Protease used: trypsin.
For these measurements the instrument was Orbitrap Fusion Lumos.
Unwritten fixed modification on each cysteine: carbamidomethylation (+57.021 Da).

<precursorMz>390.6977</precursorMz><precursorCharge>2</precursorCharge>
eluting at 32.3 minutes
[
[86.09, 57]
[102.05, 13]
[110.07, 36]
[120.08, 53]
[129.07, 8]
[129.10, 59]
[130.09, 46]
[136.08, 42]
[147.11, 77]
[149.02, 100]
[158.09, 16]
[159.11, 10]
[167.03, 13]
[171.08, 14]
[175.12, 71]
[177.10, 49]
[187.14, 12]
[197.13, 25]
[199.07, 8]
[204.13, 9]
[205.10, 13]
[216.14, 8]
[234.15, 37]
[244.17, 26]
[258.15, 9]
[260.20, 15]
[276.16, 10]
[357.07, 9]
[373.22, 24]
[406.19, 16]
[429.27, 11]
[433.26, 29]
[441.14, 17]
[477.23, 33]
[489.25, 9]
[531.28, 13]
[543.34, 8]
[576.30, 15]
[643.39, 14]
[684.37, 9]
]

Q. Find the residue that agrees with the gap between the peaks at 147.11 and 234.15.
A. The match is serine (S): gap 87.04, residue mass 87.03.

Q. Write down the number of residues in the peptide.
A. It contains 8 residues.

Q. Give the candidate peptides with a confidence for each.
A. GFVAGDSK (confidence 99%)

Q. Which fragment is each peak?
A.
120.08  imm(F)
129.10  y1-H2O
130.09  y1-NH3
147.11  y1
177.10  a2
205.10  b2
216.14  y2-H2O
234.15  y2
406.19  y4
477.23  y5
576.30  y6

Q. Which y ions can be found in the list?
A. y1, y2, y4, y5 and y6.

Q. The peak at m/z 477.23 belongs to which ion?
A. m/z 477.23 = y5; the last 5 residues (AGDSK), charge 1+.

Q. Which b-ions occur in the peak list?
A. b2.